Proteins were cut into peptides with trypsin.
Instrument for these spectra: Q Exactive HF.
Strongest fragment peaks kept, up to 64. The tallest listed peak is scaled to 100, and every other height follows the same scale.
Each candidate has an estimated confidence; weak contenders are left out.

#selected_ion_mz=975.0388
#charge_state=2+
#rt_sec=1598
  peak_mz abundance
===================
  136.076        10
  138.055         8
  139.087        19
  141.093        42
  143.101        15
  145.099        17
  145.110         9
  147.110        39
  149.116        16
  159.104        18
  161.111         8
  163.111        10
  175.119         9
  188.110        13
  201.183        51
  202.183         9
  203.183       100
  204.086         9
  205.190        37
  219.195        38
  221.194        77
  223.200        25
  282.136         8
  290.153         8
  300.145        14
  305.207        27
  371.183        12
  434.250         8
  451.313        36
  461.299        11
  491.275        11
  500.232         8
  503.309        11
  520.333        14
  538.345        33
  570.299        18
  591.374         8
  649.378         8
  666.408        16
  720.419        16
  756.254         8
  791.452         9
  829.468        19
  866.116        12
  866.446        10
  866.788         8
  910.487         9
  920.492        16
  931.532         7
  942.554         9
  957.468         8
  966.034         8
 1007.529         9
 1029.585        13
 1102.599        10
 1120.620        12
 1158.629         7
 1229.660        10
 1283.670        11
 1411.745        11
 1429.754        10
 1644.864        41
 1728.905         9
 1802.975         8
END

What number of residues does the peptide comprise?
12 residues.

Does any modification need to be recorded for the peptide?
Yes, as follows: an iTRAQ 8-plex tag on K2 and an iTRAQ 8-plex tag on K12.

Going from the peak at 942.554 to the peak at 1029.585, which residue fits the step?
Measured gap 87.031 versus residue mass 87.032: a match to serine (S).

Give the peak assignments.
y1+ +K(+304.21) 451.313; y2+ +S 538.345; y3+ +Q 666.408; y4+ +Y 829.468; y5+ +L 942.554; y6+ +S 1029.585; y7+ +E 1158.629; y8+ +A 1229.660; y10+ +AE 1429.754; y11++ +K(+304.21) 931.532; b2+ +SK(+304.21) 520.333; b3+ +A 591.374; b4+ +E 720.419; b5+ +A 791.452; b6+ +E 920.492; b7+ +S 1007.529; b8+ +L 1120.620; b9+ +Y 1283.670; b10+ +Q 1411.745; y3-NH3+ 649.378; b2-NH3+ 503.309; b8-H2O+ 1102.599; parent-H2O++ 966.034; immonium Y 136.076

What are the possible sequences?
SK(+304.21)AEAESLYQSK(+304.21) (very high)

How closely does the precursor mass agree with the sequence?
theoretical_mz=975.0436; error=-4.9 ppm.

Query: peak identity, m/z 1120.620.
Identity of m/z 1120.620: b8+ - the first 8 residues (SKAEAESL), charge 1+.